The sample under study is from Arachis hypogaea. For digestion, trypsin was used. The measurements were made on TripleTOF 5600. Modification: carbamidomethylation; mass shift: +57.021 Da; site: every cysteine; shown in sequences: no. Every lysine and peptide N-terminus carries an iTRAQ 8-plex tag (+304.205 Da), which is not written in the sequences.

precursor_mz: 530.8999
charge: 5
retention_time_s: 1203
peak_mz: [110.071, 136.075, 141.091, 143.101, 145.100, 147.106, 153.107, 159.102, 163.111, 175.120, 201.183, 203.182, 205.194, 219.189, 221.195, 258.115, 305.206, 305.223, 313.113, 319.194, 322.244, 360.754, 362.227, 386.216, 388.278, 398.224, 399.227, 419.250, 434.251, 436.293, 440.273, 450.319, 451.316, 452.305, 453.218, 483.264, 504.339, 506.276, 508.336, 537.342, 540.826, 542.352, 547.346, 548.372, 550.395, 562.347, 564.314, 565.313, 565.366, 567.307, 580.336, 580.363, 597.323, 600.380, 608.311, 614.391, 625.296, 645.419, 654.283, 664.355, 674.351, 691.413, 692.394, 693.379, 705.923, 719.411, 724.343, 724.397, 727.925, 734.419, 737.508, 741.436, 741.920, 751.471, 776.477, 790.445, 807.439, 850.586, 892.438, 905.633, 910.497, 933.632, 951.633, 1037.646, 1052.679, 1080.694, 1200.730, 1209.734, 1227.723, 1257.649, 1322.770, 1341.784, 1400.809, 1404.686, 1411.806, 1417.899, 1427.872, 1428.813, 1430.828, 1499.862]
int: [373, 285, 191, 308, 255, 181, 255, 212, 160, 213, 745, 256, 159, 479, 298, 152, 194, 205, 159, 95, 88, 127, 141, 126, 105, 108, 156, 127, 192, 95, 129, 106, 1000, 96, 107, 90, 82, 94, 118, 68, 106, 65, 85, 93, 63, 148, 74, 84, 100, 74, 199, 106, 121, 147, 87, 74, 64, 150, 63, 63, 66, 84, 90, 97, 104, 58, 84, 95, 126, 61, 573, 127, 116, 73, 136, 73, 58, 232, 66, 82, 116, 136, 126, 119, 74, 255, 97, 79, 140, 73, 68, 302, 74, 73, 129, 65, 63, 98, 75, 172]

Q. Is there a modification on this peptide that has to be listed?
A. No reportable modification.

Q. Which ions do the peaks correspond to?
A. 451.316 = y1 | 580.363 = y2 | 737.508 = b1 | 850.586 = b2 | 951.633 = b3 | 1080.694 = b4 | 614.391 = b5++ | 1341.784 = b6 | 1428.813 = b7 | 1499.862 = b8 | 562.347 = y2-H2O | 567.307 = y7-H2O++ | 892.438 = y13-NH3++ | 933.632 = b3-H2O | 1209.734 = b5-H2O | 1411.806 = b7-NH3 | 705.923 = b7-H2O++ | 741.436 = b8-H2O++ | 741.920 = b8-NH3++ | 1052.679 = a4

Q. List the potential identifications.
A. {"KITEFNSALQSDQEK": 0.99}

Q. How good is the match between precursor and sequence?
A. The m/z should be 530.9021 in theory, so the error is -4.2 ppm.